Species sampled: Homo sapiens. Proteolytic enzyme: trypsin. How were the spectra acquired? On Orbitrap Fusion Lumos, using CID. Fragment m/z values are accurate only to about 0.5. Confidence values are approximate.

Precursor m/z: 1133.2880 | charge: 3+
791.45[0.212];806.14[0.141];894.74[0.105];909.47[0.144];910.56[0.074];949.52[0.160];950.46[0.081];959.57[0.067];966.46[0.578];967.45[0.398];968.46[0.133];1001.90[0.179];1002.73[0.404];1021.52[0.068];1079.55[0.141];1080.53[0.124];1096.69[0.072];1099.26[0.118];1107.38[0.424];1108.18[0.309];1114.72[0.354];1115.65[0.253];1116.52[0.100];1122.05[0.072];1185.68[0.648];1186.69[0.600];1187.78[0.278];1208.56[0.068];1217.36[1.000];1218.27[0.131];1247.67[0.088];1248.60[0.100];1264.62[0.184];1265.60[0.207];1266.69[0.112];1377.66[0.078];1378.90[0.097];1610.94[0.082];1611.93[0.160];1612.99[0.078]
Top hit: [TMT6plex]-IEAFTPLLAPAQEPVTLLGQIGC[Carbamidomethyl]DSNGK[TMT6plex] (confidence 90%)
Chemical formula: C146[13C]8H251N35[15N]2O46S
Intensity explained: 54%
Protein's organism: Homo sapiens
Precursor neutral mass: 3396.842 Da
Identified fragments: b9 at 1185.68, b9 isotope at 1186.69, y7 at 966.46, y19++ at 1107.38, y7 isotope at 967.45, b8 at 1114.72, b8 isotope at 1115.65, b5 at 791.45, y10 at 1264.62, y7-NH3 at 949.52, y6 at 909.47, b13++ at 806.14, y8 at 1079.55, y15++ at 894.74, b13 at 1610.94, y7-NH3 isotope at 950.46, y11 at 1377.66, y6 isotope at 910.56